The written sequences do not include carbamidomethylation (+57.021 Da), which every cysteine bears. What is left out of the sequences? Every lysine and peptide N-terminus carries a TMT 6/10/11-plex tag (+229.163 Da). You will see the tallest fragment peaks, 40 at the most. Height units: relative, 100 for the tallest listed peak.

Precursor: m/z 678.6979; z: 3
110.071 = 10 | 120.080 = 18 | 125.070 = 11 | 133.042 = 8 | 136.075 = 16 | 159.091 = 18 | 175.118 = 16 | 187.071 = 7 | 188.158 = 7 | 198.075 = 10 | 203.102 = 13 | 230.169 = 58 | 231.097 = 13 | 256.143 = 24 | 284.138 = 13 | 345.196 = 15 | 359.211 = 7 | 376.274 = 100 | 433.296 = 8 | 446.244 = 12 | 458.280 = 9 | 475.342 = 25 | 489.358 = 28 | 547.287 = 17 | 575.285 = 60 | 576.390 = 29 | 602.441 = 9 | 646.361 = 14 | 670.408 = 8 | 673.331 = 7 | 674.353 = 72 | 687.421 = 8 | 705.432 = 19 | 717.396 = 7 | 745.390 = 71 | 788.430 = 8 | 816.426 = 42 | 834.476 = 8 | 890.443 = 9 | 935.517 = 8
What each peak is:
376.27: y(1) +K
475.34: y(2) +V
576.39: y(3) +T
705.43: y(4) +E
834.48: y(5) +E
935.52: y(6) +T
345.20: b(1) +D
446.24: b(2) +T
575.29: b(3) +E
674.35: b(4) +V
745.39: b(5) +A
816.43: b(6) +A
687.42: y(4)-18
547.29: a(3)
646.36: a(4)
717.40: a(5)
788.43: a(6)
203.10: int TE-28
231.10: int TE
256.14: int PW-28
284.14: int PW
159.09: immonium W
230.17: intact tag
Peptide candidates:
- DTEVAAPWTEETVK (0.99)
PTMs: only the fixed ones
Elemental formula: C85[13C]8H146N18[15N]2O30
Calculated monoisotopic mass: 2033.0723 Da
Precursor mass error: -0.2 ppm
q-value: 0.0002
Protein: Symplekin (SYMPK, Q92797)
Protein positions: 775-788
Species: Homo sapiens
Observed mass: 2033.072 Da

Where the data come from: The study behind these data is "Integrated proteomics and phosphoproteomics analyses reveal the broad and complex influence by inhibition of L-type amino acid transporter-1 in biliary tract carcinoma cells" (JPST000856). Sample origin: Homo sapiens. Conditions of this sample: strain: KKU-213; material: biliary tract cancer cells; extract: whole proteome. Digestion protease: trypsin. The instrument in this experiment was Q Exactive.